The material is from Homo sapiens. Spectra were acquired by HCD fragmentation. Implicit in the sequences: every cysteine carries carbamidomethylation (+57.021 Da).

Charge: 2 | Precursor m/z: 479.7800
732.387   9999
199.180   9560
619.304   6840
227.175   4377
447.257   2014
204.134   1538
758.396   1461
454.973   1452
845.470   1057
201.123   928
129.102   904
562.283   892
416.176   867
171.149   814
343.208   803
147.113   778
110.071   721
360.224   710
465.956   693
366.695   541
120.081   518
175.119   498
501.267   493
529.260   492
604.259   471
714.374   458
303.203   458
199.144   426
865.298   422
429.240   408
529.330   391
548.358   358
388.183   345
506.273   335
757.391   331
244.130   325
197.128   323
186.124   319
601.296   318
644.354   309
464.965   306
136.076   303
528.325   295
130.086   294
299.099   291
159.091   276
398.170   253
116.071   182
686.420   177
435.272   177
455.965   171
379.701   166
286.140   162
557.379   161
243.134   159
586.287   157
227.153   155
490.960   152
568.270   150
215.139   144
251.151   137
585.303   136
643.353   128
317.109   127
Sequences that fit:
  LIIGDSGVGK (very weak, 35%)
  LLIGDSGVGK (very weak, 30%)
  IILGDSGVGK (very weak, 30%)
I/L variants: identical fragment masses.
Measured neutral mass: 957.545 Da
Marked peaks (top candidate):
mz,ion
732.387,y8
199.180,a2
619.304,y7
227.175,b2
447.257,y5
204.134,y2
845.470,y9
129.102,y1-H2O
562.283,y6
147.113,y1
360.224,y4
366.695,y8++
714.374,y8-H2O
303.203,y3
244.130,int SGV
186.124,y2-H2O
601.296,y7-H2O
130.086,y1-NH3
286.140,int IGD
317.109,int GDSG